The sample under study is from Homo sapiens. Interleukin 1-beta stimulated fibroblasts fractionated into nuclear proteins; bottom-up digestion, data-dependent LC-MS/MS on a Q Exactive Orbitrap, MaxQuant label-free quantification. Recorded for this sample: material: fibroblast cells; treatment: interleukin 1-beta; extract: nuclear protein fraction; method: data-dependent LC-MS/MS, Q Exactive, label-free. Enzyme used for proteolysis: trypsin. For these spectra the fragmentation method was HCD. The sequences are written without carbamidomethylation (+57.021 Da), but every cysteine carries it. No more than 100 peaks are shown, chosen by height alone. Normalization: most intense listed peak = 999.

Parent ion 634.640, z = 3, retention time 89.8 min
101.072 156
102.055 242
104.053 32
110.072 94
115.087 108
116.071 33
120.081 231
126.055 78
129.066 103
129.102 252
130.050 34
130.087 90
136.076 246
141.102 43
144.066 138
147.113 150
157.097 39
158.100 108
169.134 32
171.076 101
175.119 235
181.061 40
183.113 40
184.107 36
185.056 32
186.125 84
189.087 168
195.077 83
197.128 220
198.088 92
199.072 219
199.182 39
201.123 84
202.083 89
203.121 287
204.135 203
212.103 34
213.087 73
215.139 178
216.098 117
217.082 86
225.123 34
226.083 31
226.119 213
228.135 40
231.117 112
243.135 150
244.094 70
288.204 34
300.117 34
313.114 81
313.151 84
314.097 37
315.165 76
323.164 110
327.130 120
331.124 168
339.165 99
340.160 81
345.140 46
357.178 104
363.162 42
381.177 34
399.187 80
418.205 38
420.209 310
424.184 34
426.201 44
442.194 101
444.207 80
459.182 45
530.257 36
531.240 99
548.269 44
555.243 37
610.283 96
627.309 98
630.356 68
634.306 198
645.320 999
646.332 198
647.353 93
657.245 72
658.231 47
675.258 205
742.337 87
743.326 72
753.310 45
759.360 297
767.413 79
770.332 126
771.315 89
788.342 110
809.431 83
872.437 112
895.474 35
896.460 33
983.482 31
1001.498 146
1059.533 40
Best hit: DTQSNELIEINPQSEGK
Probability correct: 99%
Modified residues: none | Calculated monoisotopic mass: 1900.9014 Da | Observed mass: 1900.898 Da | Stretches of unproven order: D1-T2, S4-E6, E9-I10, S14-E15
Marked peaks: 101.07 = immonium Q, 102.06 = immonium E, 129.10 = y1-H2O, 130.09 = y1-NH3, 147.11 = y1, 186.13 = y2-H2O, 189.09 = a2, 199.07 = b2-H2O, 204.14 = y2, 217.08 = b2, 313.11 = int(SNE-H2O), 313.15 = int(PQS), 315.17 = y3-H2O, 323.16 = y6²⁺, 327.13 = b3-H2O, 331.12 = int(SNE), 339.17 = int(NEL-H2O), 340.16 = int(NPQ), 345.14 = b3, 357.18 = int(NEL), 420.21 = y4, 442.19 = int(PQSE), 444.21 = int(SNEL), 459.18 = int(QSNE), 530.26 = y5-H2O, 531.24 = y5-NH3, 548.27 = y5, 627.31 = y6-H2O, 645.32 = y6, 657.25 = b6-H2O, 658.23 = b6-NH3, 675.26 = b6, 742.34 = y7-NH3, 759.36 = y7, 770.33 = b7-H2O, 771.32 = b7-NH3, 788.34 = b7, 983.48 = y9-H2O, 1001.50 = y9